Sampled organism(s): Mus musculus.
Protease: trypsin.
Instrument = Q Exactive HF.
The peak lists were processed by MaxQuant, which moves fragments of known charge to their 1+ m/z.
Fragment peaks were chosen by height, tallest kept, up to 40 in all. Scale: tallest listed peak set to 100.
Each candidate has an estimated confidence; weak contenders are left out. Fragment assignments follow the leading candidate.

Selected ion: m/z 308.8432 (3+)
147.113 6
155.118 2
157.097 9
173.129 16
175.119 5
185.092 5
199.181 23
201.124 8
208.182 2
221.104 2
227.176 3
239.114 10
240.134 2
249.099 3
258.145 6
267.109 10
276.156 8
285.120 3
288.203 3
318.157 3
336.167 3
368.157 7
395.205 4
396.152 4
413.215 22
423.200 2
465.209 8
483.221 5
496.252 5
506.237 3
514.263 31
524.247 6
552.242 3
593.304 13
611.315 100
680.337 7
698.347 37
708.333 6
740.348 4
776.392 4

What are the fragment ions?
611.315 = y5, 698.347 = y6, 514.263 = y4, 199.181 = a2, 413.215 = y3, 173.129 = int(LS-CO), 593.304 = y5-H2O, 239.114 = int(TH), 267.109 = int(HE), 157.097 = int(SP-CO), 465.209 = int(PTHE), 201.124 = int(LS), 276.156 = y2, 680.337 = y6-H2O, 368.157 = int(THE), 258.145 = y2-H2O, 147.113 = y1, 185.092 = int(SP), 496.252 = y4-H2O, 395.205 = y3-H2O, 336.167 = int(PTH), 227.176 = b2, 318.157 = int(PTH-H2O), 249.099 = int(HE-H2O), 423.200 = int(SPTH), 221.104 = int(TH-H2O)

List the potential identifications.
LLSPTHEK (confident, 99%)

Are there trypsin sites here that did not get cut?
No missed cleavages.

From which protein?
Ubiquitin carboxyl-terminal hydrolase 10 (Usp10, P52479), residues 539 to 546.